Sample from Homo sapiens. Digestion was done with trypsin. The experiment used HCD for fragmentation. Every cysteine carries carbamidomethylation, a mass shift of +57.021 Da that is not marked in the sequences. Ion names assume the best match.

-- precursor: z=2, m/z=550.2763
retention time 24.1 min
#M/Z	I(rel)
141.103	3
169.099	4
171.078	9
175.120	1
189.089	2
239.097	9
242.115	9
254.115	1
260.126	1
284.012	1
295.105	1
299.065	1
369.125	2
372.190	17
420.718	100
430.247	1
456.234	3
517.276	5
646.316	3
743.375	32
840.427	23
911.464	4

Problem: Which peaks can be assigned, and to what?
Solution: 175.120 is y1; 430.247 is y4; 517.276 is y5; 646.316 is y6; 743.375 is y7; 372.190 is y7++; 840.427 is y8; 420.718 is y8++; 911.464 is y9; 456.234 is y9++; 189.089 is b2; 260.126 is b3; 171.078 is b2-H2O; 242.115 is b3-H2O; 141.103 is int AP-CO; 169.099 is int AP

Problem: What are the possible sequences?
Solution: STAPPESSPAR (99%)